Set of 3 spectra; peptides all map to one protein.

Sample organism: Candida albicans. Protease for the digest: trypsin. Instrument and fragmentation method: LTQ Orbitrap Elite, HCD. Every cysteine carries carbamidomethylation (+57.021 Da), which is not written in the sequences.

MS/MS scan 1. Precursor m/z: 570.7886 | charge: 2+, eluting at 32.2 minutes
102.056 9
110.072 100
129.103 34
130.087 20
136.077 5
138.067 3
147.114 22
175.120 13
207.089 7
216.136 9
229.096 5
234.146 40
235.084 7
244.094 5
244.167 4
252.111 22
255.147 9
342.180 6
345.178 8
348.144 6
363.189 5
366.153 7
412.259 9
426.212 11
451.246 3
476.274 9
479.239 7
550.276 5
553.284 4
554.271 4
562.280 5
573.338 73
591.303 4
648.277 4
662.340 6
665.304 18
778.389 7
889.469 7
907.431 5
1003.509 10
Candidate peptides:
#1 HNNLADLESK, probability 0.99
Fragment matches: 147.114 y1, 234.146 y2, 363.189 y3, 476.274 y4, 591.303 y5, 662.340 y6, 889.469 y8, 1003.509 y9, 252.111 b2, 366.153 b3, 479.239 b4, 550.276 b5, 665.304 b6, 778.389 b7, 907.431 b8, 129.103 y1-H2O, 130.087 y1-NH3, 216.136 y2-H2O, 345.178 y3-H2O, 235.084 b2-NH3, 348.144 b3-H2O, 648.277 b6-NH3, 451.246 a4, 562.280 precursor-NH3 2+, 229.096 internal NN, 342.180 internal NNL, 102.056 imm(E), 110.072 imm(H)

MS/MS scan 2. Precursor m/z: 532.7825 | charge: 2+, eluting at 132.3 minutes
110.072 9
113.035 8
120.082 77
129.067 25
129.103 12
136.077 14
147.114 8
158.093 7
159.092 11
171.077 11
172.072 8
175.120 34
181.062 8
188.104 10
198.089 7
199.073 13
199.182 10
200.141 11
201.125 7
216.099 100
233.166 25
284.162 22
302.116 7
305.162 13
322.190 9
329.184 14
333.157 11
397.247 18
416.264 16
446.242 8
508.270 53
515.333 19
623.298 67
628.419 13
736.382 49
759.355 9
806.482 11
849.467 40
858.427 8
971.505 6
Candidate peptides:
#1 TNLIDWFR, probability 0.99
Fragment matches: 175.120 y1, 322.190 y2, 508.270 y3, 623.298 y4, 736.382 y5, 849.467 y6, 216.099 b2, 329.184 b3, 158.093 y1-NH3, 305.162 y2-NH3, 198.089 b2-H2O, 199.073 b2-NH3, 188.104 a2, 302.116 internal DW, 120.082 imm(F), 159.092 imm(W)
Likely also present: KSDLEADVLLVAIGR, charge 3, m/z 533.65; its peaks: 416.264 y4, 515.333 y5, 628.419 y6, 759.355 b7, 858.427 b8, 971.505 b9

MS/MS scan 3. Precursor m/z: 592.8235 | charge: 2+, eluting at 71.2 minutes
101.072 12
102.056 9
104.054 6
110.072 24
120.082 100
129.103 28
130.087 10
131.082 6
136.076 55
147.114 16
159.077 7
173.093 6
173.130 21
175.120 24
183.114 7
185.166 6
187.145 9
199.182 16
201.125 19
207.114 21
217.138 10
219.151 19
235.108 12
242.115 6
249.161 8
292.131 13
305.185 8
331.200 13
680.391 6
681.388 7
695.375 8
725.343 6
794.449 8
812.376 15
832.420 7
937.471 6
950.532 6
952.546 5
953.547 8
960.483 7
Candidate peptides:
#1 AYGVVGGYITGK, probability 0.99
Fragment matches: 147.114 y1, 305.185 y3, 695.375 y7, 794.449 y8, 950.532 y10, 235.108 b2, 292.131 b3, 129.103 y1-H2O, 130.087 y1-NH3, 207.114 a2, 136.076 imm(Y)

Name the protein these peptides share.
5-aminolevulinate synthase, mitochondrial (HEM1, O94069).

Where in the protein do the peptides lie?
HNNLADLESK (250-259), AYGVVGGYITGK (354-365), TNLIDWFR (366-373).

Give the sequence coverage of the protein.
30 of the 564 residues, or 5%.